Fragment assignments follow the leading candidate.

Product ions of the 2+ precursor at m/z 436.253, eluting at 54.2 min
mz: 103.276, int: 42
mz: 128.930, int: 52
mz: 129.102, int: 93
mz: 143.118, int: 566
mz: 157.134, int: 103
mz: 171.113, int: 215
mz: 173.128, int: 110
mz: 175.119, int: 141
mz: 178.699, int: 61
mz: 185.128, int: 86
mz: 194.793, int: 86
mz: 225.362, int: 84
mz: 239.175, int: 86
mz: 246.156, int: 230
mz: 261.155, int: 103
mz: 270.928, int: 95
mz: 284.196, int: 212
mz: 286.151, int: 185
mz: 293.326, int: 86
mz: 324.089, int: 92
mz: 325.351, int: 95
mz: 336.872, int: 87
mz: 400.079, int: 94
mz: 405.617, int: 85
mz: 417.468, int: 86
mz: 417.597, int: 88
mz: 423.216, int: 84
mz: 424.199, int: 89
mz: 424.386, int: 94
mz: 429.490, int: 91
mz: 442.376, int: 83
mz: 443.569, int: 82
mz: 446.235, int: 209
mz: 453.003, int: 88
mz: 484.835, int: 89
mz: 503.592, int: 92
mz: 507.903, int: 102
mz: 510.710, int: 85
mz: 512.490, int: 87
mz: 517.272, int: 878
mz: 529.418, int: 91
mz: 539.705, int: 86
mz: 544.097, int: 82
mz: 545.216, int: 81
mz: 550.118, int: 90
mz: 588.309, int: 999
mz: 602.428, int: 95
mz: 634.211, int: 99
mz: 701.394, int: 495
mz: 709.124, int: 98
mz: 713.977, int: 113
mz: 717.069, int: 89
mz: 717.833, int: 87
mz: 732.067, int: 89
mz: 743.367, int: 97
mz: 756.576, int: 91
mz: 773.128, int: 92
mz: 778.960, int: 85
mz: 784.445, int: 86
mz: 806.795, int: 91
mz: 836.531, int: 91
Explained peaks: 143.118 (a2), 157.134 (internal-LA-28), 171.113 (b2), 175.119 (y1), 185.128 (internal-LA), 246.156 (y2), 284.196 (b3), 446.235 (y4), 517.272 (y5), 588.309 (y6), 701.394 (y7)
Interpretation: GLLAAAEAR
Certainty: 99%
Modifications: none
Chemical formula: C37H66N12O12
Theoretical neutral mass: 870.4923 Da
Explained intensity: 48%
From protein: NUA/TPR/MLP1-2-like domain-containing protein (CHLRE_11g468356v5, A0A2K3D847)
Organism: Chlamydomonas reinhardtii
Observed mass: 870.491 Da
Order taken from the database: G1-L2, A6-E7

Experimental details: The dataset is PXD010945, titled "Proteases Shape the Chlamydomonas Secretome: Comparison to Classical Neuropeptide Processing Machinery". Source organism: Chlamydomonas reinhardtii. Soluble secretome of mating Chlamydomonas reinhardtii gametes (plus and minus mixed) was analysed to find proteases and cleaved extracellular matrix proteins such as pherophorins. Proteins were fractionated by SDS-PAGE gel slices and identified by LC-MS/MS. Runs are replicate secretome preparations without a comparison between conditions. Experimental condition: material: soluble secretome of mating gametes; extract: SDS-PAGE gel slice, tryptic digest. Protease: trypsin. MS/MS acquired on Orbitrap Fusion.